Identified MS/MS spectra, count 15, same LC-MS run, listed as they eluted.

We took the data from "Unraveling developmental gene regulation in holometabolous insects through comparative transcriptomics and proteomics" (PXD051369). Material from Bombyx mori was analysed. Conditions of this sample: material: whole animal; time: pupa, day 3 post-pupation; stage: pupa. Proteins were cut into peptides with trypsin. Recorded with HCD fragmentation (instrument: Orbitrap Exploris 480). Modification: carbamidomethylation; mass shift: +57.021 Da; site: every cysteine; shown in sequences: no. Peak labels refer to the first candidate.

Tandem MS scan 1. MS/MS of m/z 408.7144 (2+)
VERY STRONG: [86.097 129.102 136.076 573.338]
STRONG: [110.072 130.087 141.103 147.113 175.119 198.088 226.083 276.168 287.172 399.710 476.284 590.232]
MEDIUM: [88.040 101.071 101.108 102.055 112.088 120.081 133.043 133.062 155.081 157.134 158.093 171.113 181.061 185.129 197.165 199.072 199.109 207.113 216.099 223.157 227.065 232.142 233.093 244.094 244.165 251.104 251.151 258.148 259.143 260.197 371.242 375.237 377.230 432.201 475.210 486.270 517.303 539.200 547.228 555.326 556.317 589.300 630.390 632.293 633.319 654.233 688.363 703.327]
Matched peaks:
88.04	imm(D)
101.07	a1
112.09	imm(R-NH3)
158.09	y1-NH3
175.12	y1
216.10	a2
226.08	b2-H2O
227.07	b2-NH3
244.09	b2
259.14	y2-NH3
276.17	y2
287.17	y5^2
375.24	y3
399.71	precursor-H2O^2
476.28	y4
555.33	y5-H2O
556.32	y5-NH3
573.34	y5
688.36	y6
Call: QDPTVTR (0.99)

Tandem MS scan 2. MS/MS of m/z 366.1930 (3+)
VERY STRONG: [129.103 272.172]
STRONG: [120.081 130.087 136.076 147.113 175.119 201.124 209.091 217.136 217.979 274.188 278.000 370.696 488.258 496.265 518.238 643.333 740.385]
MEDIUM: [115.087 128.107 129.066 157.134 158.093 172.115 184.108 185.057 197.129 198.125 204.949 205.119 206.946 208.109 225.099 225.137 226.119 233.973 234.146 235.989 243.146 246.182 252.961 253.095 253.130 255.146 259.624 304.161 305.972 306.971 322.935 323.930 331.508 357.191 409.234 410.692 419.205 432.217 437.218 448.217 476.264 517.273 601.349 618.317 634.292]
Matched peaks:
120.08	imm(F)
158.09	y1-NH3
175.12	y1
205.12	y3^2
225.14	b2-H2O
226.12	b2-NH3
243.15	b2
255.15	y2-NH3
272.17	y2
357.19	b3
370.70	y6^2
409.23	y3
419.21	y7-NH3^2
437.22	b4-NH3
496.27	y4
643.33	y5
740.39	y6
Call: NKNPFSHPR (0.98)

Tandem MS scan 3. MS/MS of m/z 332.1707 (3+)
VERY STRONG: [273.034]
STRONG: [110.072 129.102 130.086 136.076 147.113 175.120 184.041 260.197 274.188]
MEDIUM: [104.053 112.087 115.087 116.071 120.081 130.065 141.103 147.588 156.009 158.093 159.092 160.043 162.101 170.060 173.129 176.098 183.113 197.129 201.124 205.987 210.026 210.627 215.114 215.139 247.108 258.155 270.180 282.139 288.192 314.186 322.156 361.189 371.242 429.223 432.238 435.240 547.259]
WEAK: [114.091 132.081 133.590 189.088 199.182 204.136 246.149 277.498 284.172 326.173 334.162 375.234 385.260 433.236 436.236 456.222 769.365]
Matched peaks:
110.07	imm(H)
112.09	imm(R-NH3)
147.59	b2^2
158.09	y1-NH3
159.09	imm(W)
175.12	y1
176.10	b3^2
282.14	b5^2
334.16	b3-NH3
429.22	y7^2
432.24	y3
547.26	y4
Call: HRGPDAWR (0.99)

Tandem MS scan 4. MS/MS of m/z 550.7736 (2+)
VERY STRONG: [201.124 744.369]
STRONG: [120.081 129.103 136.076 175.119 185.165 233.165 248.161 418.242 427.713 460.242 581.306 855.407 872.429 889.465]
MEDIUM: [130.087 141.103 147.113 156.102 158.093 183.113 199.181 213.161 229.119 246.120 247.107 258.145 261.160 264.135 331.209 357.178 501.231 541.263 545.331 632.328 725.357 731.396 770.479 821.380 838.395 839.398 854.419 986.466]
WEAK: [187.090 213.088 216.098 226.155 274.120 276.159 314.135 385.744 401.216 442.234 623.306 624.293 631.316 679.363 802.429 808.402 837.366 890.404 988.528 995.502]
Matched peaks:
136.08	imm(Y)
158.09	y1-NH3
175.12	y1
201.12	a2
229.12	b2
331.21	y3
357.18	b3
401.22	y4-NH3
418.24	y4
427.71	y7-H2O^2
581.31	y5
744.37	y6
854.42	y7-H2O
855.41	y7-NH3
872.43	y7
Call: DIQYYSGVR (0.99)
Probable second peptide in the scan: LVSAVNEIEK [z=2] - y1 147.11, b2 213.16, y2 276.16, y5 632.33, y6 731.40, y7 802.43, y8 889.47, y9 988.53

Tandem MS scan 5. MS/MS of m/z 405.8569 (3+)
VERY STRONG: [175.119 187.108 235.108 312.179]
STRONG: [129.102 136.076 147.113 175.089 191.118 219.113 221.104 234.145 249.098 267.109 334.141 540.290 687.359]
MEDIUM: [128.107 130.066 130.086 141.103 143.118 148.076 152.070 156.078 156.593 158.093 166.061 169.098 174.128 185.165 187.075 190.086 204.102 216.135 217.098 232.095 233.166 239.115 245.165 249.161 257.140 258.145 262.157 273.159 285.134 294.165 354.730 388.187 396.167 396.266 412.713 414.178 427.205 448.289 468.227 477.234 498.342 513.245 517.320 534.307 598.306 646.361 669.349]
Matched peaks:
156.59	y2^2
158.09	y1-NH3
175.12	y1
235.11	a2
294.17	y2-H2O
312.18	y2
396.17	int. FEH-H2O
412.71	y6^2
414.18	int. FEH
427.21	y3
468.23	y7-H2O^2
477.23	y7^2
513.25	int. HFLD
540.29	y4
669.35	y5-H2O
687.36	y5
Call: DFEHFLDHR (0.99)

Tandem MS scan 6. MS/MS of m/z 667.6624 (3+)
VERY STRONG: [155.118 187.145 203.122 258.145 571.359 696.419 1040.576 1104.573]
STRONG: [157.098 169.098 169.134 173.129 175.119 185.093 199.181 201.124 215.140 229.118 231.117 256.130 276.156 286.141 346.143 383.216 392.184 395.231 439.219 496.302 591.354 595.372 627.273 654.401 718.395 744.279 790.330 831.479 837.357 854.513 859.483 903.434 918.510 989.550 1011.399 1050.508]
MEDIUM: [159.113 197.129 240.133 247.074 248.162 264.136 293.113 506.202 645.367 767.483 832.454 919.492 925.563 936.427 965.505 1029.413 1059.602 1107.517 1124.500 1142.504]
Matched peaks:
175.12	y1
286.14	int. PTS
383.22	y3
496.30	y4
506.20	b10-H2O^2
595.37	y5
696.42	y6
744.28	b7
859.48	y7
1011.40	b10-H2O
1029.41	b10
1059.60	y9
1124.50	b11-H2O
1142.50	b11
Call: SSSHTEDPTSLYTVIAHR (0.99)

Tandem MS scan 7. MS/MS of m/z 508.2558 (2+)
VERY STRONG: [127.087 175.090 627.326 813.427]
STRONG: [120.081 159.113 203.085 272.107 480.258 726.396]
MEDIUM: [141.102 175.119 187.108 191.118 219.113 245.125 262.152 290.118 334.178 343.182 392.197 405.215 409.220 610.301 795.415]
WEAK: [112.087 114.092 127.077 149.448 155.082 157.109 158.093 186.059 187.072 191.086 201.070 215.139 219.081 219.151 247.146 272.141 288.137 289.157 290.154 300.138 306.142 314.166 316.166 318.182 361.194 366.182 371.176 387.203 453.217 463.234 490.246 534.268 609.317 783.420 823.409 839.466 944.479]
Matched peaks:
112.09	imm(R-NH3)
120.08	imm(F)
157.11	y1-H2O
158.09	y1-NH3
159.11	int. SV-CO
175.09	a2
175.12	y1
187.11	int. SV
191.09	int. MS-CO
191.12	int. FA-CO
201.07	int. MS-H2O
203.09	b2
219.08	int. MS
219.11	int. FA
219.15	int. VF-CO
245.13	y2-NH3
247.15	int. VF
262.15	y2
272.11	b3-H2O
290.12	b3
314.17	y5^2
316.17	int. SVF-H2O
318.18	int. VFA
334.18	int. SVF
366.18	int. FAF
371.18	b4-H2O
392.20	y3-NH3
405.22	int. SVFA
409.22	y3
453.22	int. FAFS
463.23	y4-NH3
480.26	y4
609.32	y5-H2O
610.30	y5-NH3
627.33	y5
726.40	y6
795.42	y7-H2O
813.43	y7
Call: AMSVFAFSR (0.99)

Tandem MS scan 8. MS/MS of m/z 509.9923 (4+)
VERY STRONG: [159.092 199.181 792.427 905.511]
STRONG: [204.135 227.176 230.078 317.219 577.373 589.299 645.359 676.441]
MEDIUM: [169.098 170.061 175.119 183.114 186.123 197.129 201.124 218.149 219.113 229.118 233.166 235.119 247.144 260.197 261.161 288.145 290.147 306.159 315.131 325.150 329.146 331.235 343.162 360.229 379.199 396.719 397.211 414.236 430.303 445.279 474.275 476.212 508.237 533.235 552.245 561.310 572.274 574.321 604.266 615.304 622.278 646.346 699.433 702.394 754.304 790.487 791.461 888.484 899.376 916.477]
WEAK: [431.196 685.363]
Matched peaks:
159.09	imm(W)
201.12	y2-NH3
218.15	y2
235.12	b2
288.15	b3-H2O
306.16	b3
331.24	y3
508.24	b5
552.25	b10-H2O^2
604.27	b6-H2O
615.30	y10^2
622.28	b6
916.48	y7
Call: HPAMANWPTDHDWFIAK (0.99)
Probable second peptide in the scan: LIFAENAIK [z=2] - b2 227.18, y2 260.20, b4 445.28, y5 574.32, y6 645.36, y7 792.43, y8 905.51

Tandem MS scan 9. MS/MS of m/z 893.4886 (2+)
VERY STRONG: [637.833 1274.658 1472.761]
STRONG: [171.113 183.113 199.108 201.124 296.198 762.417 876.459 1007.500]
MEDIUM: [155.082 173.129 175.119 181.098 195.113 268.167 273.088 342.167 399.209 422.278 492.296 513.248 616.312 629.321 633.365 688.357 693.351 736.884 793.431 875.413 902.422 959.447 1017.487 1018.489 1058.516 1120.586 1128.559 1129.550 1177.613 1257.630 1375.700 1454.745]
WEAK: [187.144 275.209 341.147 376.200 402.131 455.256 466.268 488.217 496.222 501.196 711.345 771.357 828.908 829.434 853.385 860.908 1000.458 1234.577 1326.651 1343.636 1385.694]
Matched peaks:
155.08	int. PG
171.11	int. GI
173.13	a2
181.10	int. PT-H2O
183.11	b2-H2O
199.11	int. PT
201.12	b2
268.17	int. PGI
275.21	y2
296.20	b3-H2O
341.15	int. PNE
399.21	int. PGIM
422.28	y3
466.27	int. PTPGI
488.22	int. PNEF
513.25	int. PGIMN
616.31	int. PNEFK
629.32	y11-NH3^2
637.83	y11^2
688.36	y12^2
736.88	y13^2
762.42	y6
793.43	y14^2
876.46	y7
1007.50	y8
1120.59	y9
1177.61	y10
1257.63	y11-NH3
1274.66	y11
1375.70	y12
1454.75	y13-H2O
1472.76	y13
Call: VTIPTPGIMNPNEFKK (0.90)

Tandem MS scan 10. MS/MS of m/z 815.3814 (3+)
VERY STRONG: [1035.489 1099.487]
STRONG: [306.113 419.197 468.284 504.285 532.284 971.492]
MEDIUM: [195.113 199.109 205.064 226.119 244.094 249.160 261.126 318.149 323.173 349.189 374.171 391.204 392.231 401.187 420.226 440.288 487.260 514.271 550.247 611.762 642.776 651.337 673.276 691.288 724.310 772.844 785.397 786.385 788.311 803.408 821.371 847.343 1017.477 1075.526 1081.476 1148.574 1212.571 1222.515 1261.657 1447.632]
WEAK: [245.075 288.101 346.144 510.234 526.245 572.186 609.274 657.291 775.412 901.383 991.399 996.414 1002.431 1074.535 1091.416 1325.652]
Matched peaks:
249.16	a2
611.76	y10^2
651.34	y5
724.31	y13^2
772.84	y14^2
775.41	a8
785.40	b8-H2O
786.39	b8-NH3
803.41	b8
821.37	y15^2
996.41	y8
1222.52	y10
1447.63	y13
Call: LYQGQGGVPPPGAPEDDDFKDEL (0.90)

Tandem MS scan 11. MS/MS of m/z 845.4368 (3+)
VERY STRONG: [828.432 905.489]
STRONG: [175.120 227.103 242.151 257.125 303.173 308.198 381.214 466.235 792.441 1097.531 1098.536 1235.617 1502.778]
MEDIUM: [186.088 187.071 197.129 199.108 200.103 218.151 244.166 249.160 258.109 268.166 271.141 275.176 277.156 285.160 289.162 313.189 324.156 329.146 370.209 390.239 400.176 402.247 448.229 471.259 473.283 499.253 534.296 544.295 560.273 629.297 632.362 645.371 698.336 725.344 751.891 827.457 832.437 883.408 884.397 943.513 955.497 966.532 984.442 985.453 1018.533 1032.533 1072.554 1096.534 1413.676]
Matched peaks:
200.10	int. AAG
242.15	b3
258.11	int. AGE
268.17	int. LPG
308.20	int. PPL
313.19	b4
324.16	int. PEP
329.15	int. AAGE
370.21	b5
390.24	y3
471.26	a6
499.25	b6
534.30	int. PEPPL
560.27	int. PGIYE
632.36	y5
698.34	int. PDELKD
725.34	b8
751.89	y13^2
905.49	y16^2
943.51	y8
1018.53	y18^2
1032.53	b11
1072.55	y9
1235.62	y10
1502.78	y13
Call: AVAAGEPEPPLPGIYEVPDELKDK (0.90)

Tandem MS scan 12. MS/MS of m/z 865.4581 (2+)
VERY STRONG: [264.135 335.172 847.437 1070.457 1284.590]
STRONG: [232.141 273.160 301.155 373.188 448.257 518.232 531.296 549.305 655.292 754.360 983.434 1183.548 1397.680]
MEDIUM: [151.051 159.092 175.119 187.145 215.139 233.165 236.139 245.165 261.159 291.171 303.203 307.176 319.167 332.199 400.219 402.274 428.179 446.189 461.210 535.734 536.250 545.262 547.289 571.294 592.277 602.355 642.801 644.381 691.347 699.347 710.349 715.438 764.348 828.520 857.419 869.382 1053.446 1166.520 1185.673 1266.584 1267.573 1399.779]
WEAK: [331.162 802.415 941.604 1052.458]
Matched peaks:
303.20	y3
331.16	b3
402.27	y4
428.18	b4-H2O
446.19	b4
545.26	b5
602.36	y6
715.44	y7
828.52	y8
941.60	y9
1185.67	y11
1399.78	y13
Call: DSKDVDELLIAEVGVK (0.90)

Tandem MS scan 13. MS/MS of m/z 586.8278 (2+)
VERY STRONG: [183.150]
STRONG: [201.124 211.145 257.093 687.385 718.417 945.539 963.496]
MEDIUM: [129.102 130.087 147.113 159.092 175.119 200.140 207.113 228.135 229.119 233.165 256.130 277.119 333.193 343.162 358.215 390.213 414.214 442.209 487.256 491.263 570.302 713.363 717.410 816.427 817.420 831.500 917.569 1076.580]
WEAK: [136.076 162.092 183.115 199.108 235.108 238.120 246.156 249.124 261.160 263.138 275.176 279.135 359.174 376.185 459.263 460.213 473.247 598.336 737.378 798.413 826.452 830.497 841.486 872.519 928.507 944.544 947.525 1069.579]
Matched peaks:
175.12	y1
201.12	a2
229.12	b2
246.16	y2
343.16	b3
717.41	y6
830.50	y7
944.54	y8
Call: DINIMNIIAR (0.90)

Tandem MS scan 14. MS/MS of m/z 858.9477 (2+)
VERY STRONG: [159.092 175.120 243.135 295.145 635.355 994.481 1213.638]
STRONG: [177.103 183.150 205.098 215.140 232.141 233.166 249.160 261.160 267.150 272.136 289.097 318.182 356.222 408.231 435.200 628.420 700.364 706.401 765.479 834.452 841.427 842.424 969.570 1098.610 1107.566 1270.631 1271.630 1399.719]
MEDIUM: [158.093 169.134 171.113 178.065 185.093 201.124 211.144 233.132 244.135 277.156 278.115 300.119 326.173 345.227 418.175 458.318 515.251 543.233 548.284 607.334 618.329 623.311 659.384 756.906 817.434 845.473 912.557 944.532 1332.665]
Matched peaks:
158.09	y1-NH3
159.09	imm(W)
175.12	y1
177.10	a2
205.10	b2
232.14	y2
318.18	b3
345.23	y3
628.42	y6
700.36	y12^2
756.91	y13^2
765.48	y7
912.56	y8
969.57	y9
1098.61	y10
1213.64	y11
1399.72	y12
Call: GFLWDEGFHGLLIGR (0.99)
Probable second peptide in the scan: LELFGVTPSDSGVYICQAPSYLR [z=3] - b2 243.14, b3 356.22, y5 635.36, b6 659.38, y7 834.45, y8 994.48, y9 1107.57, y10 1270.63

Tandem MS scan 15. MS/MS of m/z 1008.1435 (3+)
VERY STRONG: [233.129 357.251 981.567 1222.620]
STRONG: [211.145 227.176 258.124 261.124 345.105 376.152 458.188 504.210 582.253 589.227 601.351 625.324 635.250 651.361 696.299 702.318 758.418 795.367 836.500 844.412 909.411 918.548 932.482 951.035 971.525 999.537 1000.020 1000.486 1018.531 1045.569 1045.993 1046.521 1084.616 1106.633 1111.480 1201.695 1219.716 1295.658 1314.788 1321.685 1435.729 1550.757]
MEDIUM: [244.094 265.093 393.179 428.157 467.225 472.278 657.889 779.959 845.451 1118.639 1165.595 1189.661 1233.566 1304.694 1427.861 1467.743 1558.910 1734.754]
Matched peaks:
357.25	y3
472.28	y4
981.57	y9
1045.99	y18^2
1189.66	y11
1304.69	y12
1467.74	y13
Call: ALLPYDQMTMEDFYDAHPDLALDPIK (0.90)